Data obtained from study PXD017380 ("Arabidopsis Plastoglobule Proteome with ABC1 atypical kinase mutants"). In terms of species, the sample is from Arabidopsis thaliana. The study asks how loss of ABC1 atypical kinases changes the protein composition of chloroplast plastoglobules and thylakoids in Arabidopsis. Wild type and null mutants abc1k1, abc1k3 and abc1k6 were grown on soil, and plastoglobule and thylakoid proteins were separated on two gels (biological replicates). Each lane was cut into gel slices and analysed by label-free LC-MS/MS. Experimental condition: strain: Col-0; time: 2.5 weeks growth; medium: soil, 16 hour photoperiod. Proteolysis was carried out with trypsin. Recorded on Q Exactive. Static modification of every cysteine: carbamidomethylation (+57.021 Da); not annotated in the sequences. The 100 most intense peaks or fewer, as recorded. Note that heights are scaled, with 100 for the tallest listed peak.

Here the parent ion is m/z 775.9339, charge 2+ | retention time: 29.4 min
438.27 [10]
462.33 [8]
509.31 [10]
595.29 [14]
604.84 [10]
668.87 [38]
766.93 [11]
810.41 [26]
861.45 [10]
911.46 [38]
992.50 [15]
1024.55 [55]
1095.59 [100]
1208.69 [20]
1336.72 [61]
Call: TLGALALTSKEQYR
ID confidence: very strong, 99%
PTMs: none; Calculated mass: 1549.8464 Da; Mass error: +4.4 ppm; Matched intensity: 92%; Cleavages seen: 7 of 13; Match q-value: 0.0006; Precursor neutral mass: 1549.853 Da; Order not shown by the fragments: T1-L2, G3-A4, S9-K10, E11-R14
Explained peaks:
mz,ion
595.29,y4+
810.41,y6+ +SK
911.46,y7+ +T
1024.55,y8+ +L
1095.59,y9+ +A
1208.69,y10+ +L
604.84,y10++
1336.72,y12+ +GA
668.87,y12++
438.27,b5-H2O+
509.31,b6-H2O+
766.93,precursor-H2O++